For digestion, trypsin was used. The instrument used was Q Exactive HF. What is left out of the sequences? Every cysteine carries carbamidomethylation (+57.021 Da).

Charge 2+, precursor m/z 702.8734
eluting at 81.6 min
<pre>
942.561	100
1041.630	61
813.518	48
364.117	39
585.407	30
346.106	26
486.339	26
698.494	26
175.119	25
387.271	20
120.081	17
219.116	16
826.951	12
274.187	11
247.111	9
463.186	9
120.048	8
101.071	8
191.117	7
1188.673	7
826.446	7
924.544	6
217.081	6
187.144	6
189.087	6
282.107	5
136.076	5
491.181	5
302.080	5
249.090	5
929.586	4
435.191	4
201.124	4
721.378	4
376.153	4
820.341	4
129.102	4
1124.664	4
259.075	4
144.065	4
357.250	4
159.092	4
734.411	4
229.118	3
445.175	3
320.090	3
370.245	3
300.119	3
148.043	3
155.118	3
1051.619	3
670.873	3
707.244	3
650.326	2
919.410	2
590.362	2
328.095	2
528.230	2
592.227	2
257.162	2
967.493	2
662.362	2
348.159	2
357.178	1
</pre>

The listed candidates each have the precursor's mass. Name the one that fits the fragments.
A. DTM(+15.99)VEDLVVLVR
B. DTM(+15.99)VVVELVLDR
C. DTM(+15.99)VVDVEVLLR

(A)

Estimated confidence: very strong
Fragment ions:
y_1+: 175.119
a_2+: 189.087
internal VE-CO: 201.124
b_2+: 217.081
internal M(+15.99)V-CO: 219.116
internal VE: 229.118
internal M(+15.99)V: 247.111
internal TM(+15.99): 249.090
y_2-NH3+: 257.162
y_2+: 274.187
b_3-CH4SO+: 300.119
b_3-H2O+: 346.106
internal TM(+15.99)V: 348.159
b_3+: 364.117
y_3-NH3+: 370.245
internal M(+15.99)VE: 376.153
y_3+: 387.271
a_4+: 435.191
b_4-H2O+: 445.175
b_4+: 463.186
y_4+: 486.339
internal M(+15.99)VED: 491.181
b_5-CH4SO+: 528.230
y_5+: 585.407
b_5+: 592.227
parent-CH4SO++: 670.873
y_6+: 698.494
y_7+: 813.518
b_7+: 820.341
b_8+: 919.410
y_8-H2O+: 924.544
y_8+: 942.561
y_9+: 1041.630
y_10-CH4SO+: 1124.664
y_10+: 1188.673